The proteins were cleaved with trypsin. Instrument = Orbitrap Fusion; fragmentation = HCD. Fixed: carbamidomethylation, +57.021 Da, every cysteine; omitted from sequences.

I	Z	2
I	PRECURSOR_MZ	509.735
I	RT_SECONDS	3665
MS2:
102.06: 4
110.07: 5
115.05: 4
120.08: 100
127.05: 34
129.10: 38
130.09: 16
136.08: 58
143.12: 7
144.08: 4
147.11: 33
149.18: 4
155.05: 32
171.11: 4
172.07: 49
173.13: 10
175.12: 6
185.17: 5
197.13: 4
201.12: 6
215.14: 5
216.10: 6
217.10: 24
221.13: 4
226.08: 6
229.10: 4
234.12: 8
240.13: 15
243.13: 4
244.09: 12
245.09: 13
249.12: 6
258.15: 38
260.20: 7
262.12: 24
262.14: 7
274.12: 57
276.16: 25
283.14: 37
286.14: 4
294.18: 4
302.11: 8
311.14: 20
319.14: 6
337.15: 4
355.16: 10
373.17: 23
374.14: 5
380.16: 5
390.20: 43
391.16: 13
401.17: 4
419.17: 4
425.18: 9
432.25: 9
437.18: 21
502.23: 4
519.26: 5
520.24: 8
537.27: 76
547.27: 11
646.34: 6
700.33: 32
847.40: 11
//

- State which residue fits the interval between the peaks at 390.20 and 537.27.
  A gap of 147.07 fits phenylalanine (F), residue mass 147.07.

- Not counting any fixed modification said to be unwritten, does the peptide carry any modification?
  No modifications to list.

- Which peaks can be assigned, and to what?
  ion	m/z
y1 +K	147.11
y2 +E	276.16
y3 +N	390.20
y4 +F	537.27
y5 +Y	700.33
y6 +F	847.40
b2 +GN	172.07
b3 +F	319.14
y1-H2O	129.10
y1-NH3	130.09
y2-H2O	258.15
y3-NH3	373.17
y4-H2O	519.26
y4-NH3	520.24
b2-NH3	155.05
b3-NH3	302.11
a2	144.08
int(NE-CO)	216.10
int(NE-H2O)	226.08
int(NF-CO)	234.12
int(NE)	244.09
int(NF)	262.12
int(FY-CO)	283.14
int(FY)	311.14
int(FNE)	391.16
int(NFY)	425.18
imm. E	102.06
imm. F	120.08
imm. Y	136.08

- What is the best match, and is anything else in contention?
  #1 GNFYFNEK [99%]

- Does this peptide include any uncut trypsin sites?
  No, none.

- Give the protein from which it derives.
  Fe(3+) ions import ATP-binding protein FbpC (fbpC, Q8RGC8), residues 59 to 66.

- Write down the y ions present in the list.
  y1, y2, y3, y4, y5 and y6.